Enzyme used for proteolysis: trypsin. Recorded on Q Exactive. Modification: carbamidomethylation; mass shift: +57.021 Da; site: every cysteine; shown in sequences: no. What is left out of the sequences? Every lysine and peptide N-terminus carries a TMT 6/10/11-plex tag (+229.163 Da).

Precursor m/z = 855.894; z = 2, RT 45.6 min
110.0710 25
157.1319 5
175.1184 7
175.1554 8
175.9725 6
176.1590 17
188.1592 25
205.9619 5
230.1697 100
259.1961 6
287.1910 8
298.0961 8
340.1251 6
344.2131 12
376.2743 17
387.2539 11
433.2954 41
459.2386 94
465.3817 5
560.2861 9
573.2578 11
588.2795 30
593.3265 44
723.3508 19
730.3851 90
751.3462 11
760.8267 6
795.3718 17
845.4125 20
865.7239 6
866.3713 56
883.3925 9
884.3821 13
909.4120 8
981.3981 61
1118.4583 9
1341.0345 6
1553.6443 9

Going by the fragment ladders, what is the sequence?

The precursor at m/z 855.894 with charge 2+ has a neutral mass of 1709.773 Da.

The y-ion series, read from the C-terminus, with a start of 19.018 (water plus a proton):
y1 376.2743: +357.2565 = K(+229.16)
y2 433.2954: +57.0211 = G
y3 593.3265: +160.0311 = C(+57.02)
y4 730.3851: +137.0586 = H
y5 845.4125: +115.0274 = perhaps D
From the last y ion up to MH+: 865.37 = unidentified residues

Series: b; read from: N-terminus; start: a proton (1.007):
b1 287.1910: +286.1837 = G with the terminal +229.16
b2 344.2131: +57.0221 = G
b3 459.2386: +115.0255 = D
b4 588.2795: +129.0409 = E
b5 751.3462: +163.0667 = Y
b6 866.3713: +115.0251 = D
b7 981.3981: +115.0268 = perhaps D
b8 1118.4583: +137.0602 = H
From the final b ion to the whole peptide (MH+ minus water): 574.31 = unidentified residues

Partial sequence: GGDEYD<115.0268>HCGK.

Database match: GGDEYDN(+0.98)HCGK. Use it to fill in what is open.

115.0268 Da is N(+0.98), whose residues add up to 115.027.
The peptide's calculated mass is 1709.772 Da.

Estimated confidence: 99%
Assignments: whole tag at 230.1697, b3+ at 459.2386, y4+ at 730.3851, b7+ at 981.3981, b6+ at 866.3713, y3+ at 593.3265, y2+ at 433.2954, b4+ at 588.2795, Imm-H at 110.0710, y5+ at 845.4125, a5+ at 723.3508, y1+ at 376.2743, b2+ at 344.2131, b5+ at 751.3462, a4+ at 560.2861, b8+ at 1118.4583, int. HC at 298.0961, b1+ at 287.1910, a1+ at 259.1961